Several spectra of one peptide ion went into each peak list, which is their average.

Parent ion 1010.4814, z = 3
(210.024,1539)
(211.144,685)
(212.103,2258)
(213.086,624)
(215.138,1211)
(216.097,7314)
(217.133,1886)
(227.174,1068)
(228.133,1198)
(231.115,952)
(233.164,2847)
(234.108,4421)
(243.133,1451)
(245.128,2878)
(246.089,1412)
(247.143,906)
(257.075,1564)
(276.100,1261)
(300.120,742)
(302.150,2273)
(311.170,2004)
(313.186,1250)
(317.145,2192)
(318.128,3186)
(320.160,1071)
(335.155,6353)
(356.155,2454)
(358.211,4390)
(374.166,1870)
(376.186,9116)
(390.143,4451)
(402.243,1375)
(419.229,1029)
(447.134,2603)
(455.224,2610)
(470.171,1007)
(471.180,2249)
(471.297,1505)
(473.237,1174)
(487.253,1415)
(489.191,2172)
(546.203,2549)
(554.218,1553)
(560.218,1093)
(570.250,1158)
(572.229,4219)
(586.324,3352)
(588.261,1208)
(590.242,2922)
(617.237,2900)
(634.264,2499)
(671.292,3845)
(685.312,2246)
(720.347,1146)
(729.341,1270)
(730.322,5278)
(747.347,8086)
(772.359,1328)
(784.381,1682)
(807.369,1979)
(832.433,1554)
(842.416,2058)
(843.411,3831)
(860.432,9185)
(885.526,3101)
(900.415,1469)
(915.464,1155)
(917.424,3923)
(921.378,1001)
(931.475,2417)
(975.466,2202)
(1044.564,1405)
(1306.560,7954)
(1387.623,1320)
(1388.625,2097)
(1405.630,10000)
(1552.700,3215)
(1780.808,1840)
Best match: SGMNPFLLDSEDVFIDLLTDSGTGAVTQS 99%
PTMs: none; Elemental formula: C131H205N31O49S; Calculated mass: 3028.4223 Da; Protein match: Tryptophanase (tnaA, P0A853); Location: 34-62; Protein's organism: Escherichia coli
Matched peaks: 234.108 -> y2, 335.155 -> y3, 720.347 -> y8, 276.100 -> b3, 390.143 -> b4, 634.264 -> b6, 747.347 -> b7, 860.432 -> b8, 975.466 -> b9, 1306.560 -> b12, 1405.630 -> b13, 1552.700 -> b14, 1780.808 -> b16, 216.097 -> y2-H2O, 317.145 -> y3-H2O, 318.128 -> y3-NH3, 487.253 -> y5-H2O, 470.171 -> b5-NH3, 617.237 -> b6-NH3, 729.341 -> b7-H2O, 730.322 -> b7-NH3, 842.416 -> b8-H2O, 843.411 -> b8-NH3, 1387.623 -> b13-H2O, 832.433 -> a8, 212.103 -> int(NP), 215.138 -> int(LT), 217.133 -> int(PF-CO), 227.174 -> int(LL), 228.133 -> int(GAV), 245.128 -> int(PF), 246.089 -> int(MN), 247.143 -> int(VF), 358.211 -> int(PFL), 376.186 -> int(FID), 447.134 -> int(DSED), 471.297 -> int(PFLL), 586.324 -> int(PFLLD), 1388.625 -> b13-H2O 13C

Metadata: Species: Escherichia coli. Peptide fragmentation: HCD.